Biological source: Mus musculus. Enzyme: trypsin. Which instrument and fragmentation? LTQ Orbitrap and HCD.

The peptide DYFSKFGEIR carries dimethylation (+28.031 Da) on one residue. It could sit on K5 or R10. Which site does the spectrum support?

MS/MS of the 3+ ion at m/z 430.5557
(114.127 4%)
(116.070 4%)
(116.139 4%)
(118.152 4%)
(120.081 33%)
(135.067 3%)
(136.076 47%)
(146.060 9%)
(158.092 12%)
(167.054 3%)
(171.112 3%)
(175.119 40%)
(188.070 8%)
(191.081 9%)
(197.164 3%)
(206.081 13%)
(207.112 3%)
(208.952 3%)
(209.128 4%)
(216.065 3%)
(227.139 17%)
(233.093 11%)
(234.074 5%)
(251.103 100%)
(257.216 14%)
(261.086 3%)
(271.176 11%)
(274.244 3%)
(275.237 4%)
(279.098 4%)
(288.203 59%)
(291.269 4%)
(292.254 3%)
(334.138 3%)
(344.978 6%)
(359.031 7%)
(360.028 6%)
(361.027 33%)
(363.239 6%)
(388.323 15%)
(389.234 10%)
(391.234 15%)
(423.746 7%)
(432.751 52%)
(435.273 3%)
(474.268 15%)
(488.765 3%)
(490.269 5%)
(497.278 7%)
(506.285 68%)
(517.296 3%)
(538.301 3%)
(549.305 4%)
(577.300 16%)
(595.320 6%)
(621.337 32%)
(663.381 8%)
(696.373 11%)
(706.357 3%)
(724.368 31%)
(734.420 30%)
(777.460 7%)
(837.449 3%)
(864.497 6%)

What is seen for y1 at 175.119, y2 at 288.203 and y5 at 621.337 fits K5 and does not fit R10. Site = K5; peptide = DYFSK[+28.0313]FGEIR.

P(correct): 90%
Peaks accounted for: 175.119 = y1, 288.203 = y2, 209.128 = y3^2, 474.268 = y4, 621.337 = y5, 777.460 = y6, 389.234 = y6^2, 864.497 = y7, 432.751 = y7^2, 506.285 = y8^2, 279.098 = b2, 158.092 = y1-NH3, 271.176 = y2-NH3, 423.746 = y7-H2O^2, 497.278 = y8-H2O^2, 261.086 = b2-H2O, 251.103 = a2, 334.138 = int. FGE, 391.234 = int. FSK[+28.0313], 490.269 = int. K[+28.0313]FGE, 538.301 = int. FSK[+28.0313]F, 120.081 = immonium F, 136.076 = immonium Y